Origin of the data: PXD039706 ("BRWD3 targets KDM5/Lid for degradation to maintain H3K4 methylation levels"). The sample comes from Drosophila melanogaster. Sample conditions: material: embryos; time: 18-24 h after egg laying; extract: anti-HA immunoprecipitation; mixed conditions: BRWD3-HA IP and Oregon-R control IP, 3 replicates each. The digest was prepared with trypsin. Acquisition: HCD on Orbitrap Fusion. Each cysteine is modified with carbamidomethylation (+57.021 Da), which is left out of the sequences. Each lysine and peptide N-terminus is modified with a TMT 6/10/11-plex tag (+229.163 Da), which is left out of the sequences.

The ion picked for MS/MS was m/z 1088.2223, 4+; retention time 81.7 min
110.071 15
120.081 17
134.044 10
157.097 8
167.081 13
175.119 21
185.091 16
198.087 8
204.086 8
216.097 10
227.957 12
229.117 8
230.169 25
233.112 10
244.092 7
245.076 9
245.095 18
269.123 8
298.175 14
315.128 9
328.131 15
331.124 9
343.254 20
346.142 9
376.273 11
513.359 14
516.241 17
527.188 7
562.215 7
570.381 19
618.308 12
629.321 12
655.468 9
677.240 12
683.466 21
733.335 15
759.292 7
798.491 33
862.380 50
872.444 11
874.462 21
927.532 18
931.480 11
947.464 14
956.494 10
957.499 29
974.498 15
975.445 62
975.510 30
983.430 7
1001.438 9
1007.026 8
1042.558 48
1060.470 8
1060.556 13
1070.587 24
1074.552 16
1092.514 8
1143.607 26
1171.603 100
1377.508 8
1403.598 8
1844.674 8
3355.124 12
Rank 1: LGLGIDEDEPM(+15.99)TTDDAQSAGDAPSLVEDTEDASHMEEVD [0.90]
Mods: oxidation on M11
From protein: Heat shock protein 83 (Hsp83, P02828)
Protein's organism: Drosophila melanogaster
Neutral mass: 4348.860 Da
Ion assignments:
110.071 15 imm. H
120.081 17 none
134.044 10 y(1)
157.097 8 none
167.081 13 none
175.119 21 none
185.091 16 none
198.087 8 SAG-H2O internal
204.086 8 none
216.097 10 SAG internal
227.957 12 none
229.117 8 none
230.169 25 cleaved tag
233.112 10 y(2)
244.092 7 AGD internal
245.076 9 none
245.095 18 none
269.123 8 none
298.175 14 PSL internal
315.128 9 DAQ internal
328.131 15 PM(+15.99)T-H2O internal
331.124 9 SAGD internal
343.254 20 b(1)
346.142 9 PM(+15.99)T internal
376.273 11 none
513.359 14 b(3)
516.241 17 none
527.188 7 HMEE internal
562.215 7 PM(+15.99)TTD internal
570.381 19 b(4)
618.308 12 none
629.321 12 none
655.468 9 a(5)
677.240 12 PM(+15.99)TTDD internal
683.466 21 b(5)
733.335 15 none
759.292 7 y(6)
798.491 33 b(6)
862.380 50 none
872.444 11 none
874.462 21 none
927.532 18 b(7)
931.480 11 none
947.464 14 none
956.494 10 none
957.499 29 none
974.498 15 none
975.445 62 none
975.510 30 none
983.430 7 none
1001.438 9 none
1007.026 8 none
1042.558 48 b(8)
1060.470 8 none
1060.556 13 none
1070.587 24 none
1074.552 16 none
1092.514 8 none
1143.607 26 a(9)
1171.603 100 b(9)
1377.508 8 y(12)
1403.598 8 none
1844.674 8 none
3355.124 12 none